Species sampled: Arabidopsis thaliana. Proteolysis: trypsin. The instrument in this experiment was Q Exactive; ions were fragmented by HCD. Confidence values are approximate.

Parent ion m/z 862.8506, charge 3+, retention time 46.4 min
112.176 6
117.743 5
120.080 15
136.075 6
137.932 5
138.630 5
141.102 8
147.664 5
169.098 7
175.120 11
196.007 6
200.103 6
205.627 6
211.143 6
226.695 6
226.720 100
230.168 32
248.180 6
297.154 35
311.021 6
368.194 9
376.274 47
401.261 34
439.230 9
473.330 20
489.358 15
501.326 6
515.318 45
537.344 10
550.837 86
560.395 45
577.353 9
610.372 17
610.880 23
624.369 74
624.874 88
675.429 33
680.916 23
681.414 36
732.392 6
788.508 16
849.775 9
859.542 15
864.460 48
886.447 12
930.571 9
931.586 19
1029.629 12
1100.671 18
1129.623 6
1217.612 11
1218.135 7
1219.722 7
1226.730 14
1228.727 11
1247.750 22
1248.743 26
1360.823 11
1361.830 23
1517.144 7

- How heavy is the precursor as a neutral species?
  2585.530 Da. Working: subtract the proton mass 1.00728 from the m/z, then multiply by 3.

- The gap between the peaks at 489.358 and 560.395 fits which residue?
  A gap of 71.037 fits alanine (A), residue mass 71.037.

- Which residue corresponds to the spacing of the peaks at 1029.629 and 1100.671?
  The gap comes to 71.042. The residue that fits is alanine (A), residue mass 71.037.

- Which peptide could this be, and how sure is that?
  [+229.1629]-K[+229.1629]VDVEAFLPAQAAIDAIK[+229.1629]
Assignment confidence: 0.99

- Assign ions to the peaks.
  120.08 (imm. F); 141.10 (internal-PA-28); 169.10 (internal-PA); 200.10 (internal-AQ); 211.14 (internal-LP); 230.17 (intact tag); 297.15 (internal-PAQ); 368.19 (internal-PAQA); 376.27 (y1); 401.26 (b3^2); 439.23 (internal-PAQAA); 489.36 (y2); 515.32 (b5^2); 550.84 (b6^2); 560.40 (y3); 624.37 (b7^2); 624.87 (b7^2 M+1); 675.43 (y4); 680.92 (b8^2); 681.41 (b8^2 M+1); 788.51 (y5); 859.54 (y6); 930.57 (y7); 1029.63 (b5); 1100.67 (b6); 1226.73 (y10); 1247.75 (b7); 1248.74 (b7 M+1); 1360.82 (b8)

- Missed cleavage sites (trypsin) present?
  Yes, 1: after K1.

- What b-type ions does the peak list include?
  b3, b5, b6, b7 and b8.

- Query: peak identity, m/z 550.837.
  m/z: 550.837 | Ion: b6^2 | Description: the first 6 residues (KVDVEA), charge 2+

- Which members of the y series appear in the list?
  y1, y2, y3, y4, y5, y6, y7 and y10.